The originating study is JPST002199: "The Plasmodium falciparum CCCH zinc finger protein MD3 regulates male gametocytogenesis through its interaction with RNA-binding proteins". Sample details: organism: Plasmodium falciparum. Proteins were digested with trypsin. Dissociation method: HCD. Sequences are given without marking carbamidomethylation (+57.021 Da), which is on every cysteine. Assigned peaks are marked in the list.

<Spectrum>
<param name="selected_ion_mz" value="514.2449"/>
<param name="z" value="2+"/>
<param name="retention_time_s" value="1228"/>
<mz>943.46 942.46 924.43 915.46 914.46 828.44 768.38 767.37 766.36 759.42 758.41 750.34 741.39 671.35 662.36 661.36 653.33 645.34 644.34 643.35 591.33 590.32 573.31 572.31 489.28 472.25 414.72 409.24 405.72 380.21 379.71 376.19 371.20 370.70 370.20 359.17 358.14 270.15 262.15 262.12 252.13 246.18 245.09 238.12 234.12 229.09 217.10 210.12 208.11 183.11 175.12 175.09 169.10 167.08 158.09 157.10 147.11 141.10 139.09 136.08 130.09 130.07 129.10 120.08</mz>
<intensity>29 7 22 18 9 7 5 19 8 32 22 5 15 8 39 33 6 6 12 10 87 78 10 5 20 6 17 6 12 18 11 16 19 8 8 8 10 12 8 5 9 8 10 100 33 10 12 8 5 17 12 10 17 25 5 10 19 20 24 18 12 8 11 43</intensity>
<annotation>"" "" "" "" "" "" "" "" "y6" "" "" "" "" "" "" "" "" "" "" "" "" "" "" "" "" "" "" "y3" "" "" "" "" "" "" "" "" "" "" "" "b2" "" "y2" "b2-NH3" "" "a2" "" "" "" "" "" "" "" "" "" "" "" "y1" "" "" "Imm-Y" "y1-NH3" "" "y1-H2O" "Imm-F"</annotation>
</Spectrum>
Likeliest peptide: NFNNEYVK 90%
Formula: C46H66N12O15
Matched intensity: 16%
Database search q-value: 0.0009
Observed mass: 1026.475 Da